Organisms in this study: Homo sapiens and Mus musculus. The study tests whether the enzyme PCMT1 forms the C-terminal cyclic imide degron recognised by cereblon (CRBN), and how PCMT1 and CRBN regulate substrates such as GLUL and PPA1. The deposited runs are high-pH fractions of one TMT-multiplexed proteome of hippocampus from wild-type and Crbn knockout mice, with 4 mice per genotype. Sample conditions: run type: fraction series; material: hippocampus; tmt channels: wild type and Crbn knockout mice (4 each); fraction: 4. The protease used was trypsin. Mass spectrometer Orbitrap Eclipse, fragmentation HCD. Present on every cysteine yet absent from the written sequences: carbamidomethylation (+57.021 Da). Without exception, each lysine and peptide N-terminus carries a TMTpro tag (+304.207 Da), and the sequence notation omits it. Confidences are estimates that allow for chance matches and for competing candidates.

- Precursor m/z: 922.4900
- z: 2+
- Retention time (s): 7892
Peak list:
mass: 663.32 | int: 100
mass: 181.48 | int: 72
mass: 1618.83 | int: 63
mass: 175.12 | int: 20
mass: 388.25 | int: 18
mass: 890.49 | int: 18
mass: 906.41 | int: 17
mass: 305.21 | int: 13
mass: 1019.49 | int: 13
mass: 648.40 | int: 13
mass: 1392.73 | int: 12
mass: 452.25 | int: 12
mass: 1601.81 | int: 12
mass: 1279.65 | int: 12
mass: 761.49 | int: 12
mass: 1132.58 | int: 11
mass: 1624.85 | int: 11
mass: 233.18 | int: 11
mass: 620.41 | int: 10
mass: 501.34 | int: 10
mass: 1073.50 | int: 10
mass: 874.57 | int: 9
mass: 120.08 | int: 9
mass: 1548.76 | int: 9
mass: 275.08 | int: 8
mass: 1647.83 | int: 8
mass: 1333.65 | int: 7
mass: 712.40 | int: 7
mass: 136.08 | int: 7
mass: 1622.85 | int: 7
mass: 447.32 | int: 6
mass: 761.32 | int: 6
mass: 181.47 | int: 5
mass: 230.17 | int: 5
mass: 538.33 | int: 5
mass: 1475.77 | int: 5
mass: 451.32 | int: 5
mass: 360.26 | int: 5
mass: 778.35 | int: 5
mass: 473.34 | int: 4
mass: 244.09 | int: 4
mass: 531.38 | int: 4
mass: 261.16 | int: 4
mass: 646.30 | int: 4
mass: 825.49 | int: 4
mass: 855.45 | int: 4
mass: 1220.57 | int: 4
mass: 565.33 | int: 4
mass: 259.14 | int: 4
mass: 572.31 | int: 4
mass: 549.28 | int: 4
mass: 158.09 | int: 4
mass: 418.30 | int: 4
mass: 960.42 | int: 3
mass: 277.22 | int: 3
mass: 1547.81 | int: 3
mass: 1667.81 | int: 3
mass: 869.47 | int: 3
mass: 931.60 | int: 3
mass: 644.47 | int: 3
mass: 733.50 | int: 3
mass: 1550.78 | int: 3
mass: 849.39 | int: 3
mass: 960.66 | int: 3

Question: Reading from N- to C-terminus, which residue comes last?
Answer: R (arginine).

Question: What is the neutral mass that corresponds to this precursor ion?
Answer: Result 1842.965 Da; calc: (m/z − 1.00728) × 2.

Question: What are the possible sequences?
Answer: M[Oxidation]LFLLGADGGCITR
Confidence in the match: 0.99
Other contenders: -

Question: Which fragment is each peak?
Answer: 120.08 imm. F, 158.09 y1-NH3+, 175.12 y1+, 244.09 int(GAD), 259.14 y2-NH3+, 275.08 int(GGC), 305.21 whole tag, 452.25 b1+, 501.34 b2-CH4SO+, 549.28 y4+, 565.33 b2+, 646.30 y6-NH3+, 648.40 b3-CH4SO+, 663.32 y6+, 712.40 b3+, 761.32 y7-NH3+, 761.49 b4-CH4SO+, 778.35 y7+, 825.49 b4+, 849.39 y8+, 874.57 b5-CH4SO+, 890.49 precursor-CH4SO++, 906.41 y9+, 931.60 b6-CH4SO+, 1019.49 y10+, 1132.58 y11+, 1279.65 y12+, 1392.73 y13+

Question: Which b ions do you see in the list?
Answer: b1, b2, b3 and b4.